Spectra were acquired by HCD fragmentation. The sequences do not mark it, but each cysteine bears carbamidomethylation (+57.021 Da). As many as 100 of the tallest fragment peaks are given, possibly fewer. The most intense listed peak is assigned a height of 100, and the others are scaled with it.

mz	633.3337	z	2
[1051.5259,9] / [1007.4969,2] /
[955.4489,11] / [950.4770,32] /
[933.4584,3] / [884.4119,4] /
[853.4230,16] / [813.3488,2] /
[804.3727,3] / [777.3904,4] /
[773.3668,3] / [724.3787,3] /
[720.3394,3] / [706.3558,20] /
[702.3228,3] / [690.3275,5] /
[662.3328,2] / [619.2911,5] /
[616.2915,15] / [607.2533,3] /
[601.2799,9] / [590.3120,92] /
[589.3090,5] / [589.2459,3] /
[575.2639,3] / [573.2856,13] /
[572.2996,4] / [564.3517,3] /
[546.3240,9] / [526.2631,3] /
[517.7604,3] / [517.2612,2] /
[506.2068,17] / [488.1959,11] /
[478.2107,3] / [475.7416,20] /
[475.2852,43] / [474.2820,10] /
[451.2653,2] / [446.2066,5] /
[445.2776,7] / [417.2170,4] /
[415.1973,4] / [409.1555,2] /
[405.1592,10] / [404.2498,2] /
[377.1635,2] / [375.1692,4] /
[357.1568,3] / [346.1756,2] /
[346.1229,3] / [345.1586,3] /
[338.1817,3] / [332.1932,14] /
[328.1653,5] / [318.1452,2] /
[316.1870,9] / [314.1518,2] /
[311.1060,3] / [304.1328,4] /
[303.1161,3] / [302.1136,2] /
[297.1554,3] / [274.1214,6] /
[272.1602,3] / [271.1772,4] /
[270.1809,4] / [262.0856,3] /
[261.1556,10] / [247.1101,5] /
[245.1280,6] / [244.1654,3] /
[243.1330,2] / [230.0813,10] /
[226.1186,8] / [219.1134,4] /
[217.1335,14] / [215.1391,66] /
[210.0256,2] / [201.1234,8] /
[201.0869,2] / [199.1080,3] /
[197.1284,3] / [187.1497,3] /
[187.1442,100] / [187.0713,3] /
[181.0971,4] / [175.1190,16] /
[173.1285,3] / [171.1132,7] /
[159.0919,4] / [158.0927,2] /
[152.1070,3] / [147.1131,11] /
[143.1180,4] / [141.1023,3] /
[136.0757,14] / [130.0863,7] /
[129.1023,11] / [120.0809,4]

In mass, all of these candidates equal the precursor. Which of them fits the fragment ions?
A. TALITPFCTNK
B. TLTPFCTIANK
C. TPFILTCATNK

Answer: B (TLTPFCTIANK).

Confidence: near certain
Ions assigned:
- imm. F, 120.0809
- y1-H2O, 129.1023
- y1-NH3, 130.0863
- y1, 147.1131
- int TP-CO, 171.1132
- int TP-H2O, 181.0971
- a2, 187.1442
- b2-H2O, 197.1284
- int TP, 199.1080
- b2, 215.1391
- int PF-CO, 217.1335
- int PF, 245.1280
- y2, 261.1556
- int CT, 262.0856
- b3, 316.1870
- int TPF-H2O, 328.1653
- y3, 332.1932
- int TPF, 346.1756
- int CTI-H2O, 357.1568
- int CTI, 375.1692
- int PFC, 405.1592
- int FCT, 409.1555
- y4, 445.2776
- int CTIA, 446.2066
- y8++, 475.7416
- int TPFC, 506.2068
- y9-H2O++, 517.2612
- y9-H2O++ isotope, 517.7604
- y9++, 526.2631
- y5, 546.3240
- int PFCTI, 619.2911
- int PFCTIA, 690.3275
- b6-H2O, 702.3228
- y6, 706.3558
- b6, 720.3394
- y7, 853.4230
- y8-NH3, 933.4584
- y8, 950.4770
- y9, 1051.5259